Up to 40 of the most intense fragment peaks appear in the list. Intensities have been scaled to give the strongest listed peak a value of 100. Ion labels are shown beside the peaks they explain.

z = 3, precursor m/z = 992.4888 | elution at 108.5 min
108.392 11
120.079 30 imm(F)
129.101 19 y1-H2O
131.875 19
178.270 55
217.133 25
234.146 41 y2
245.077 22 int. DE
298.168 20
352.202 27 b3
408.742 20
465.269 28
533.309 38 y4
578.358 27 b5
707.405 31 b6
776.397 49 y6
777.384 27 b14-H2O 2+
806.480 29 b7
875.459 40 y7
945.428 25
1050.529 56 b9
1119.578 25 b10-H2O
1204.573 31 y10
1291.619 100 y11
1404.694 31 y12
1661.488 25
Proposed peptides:
1) TIHIIEVDESFDATLSDDVVDQWLSK (strong, 90%)
Modified residues: none
Elemental formula: C132H203N31O47
Calculated mass: 2974.4448 Da
Bonds covered: 12 of 25
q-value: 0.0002
Observed mass: 2974.445 Da
Order not fixed by the main ion series: T1-H3, D8-E9, S10-T14, D17-V19, D21-Q22, W23-L24, S25-K26

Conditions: Recorded for this sample: organism: Saccharomyces cerevisiae. Proteolytic enzyme: trypsin. Ion dissociation was performed by HCD.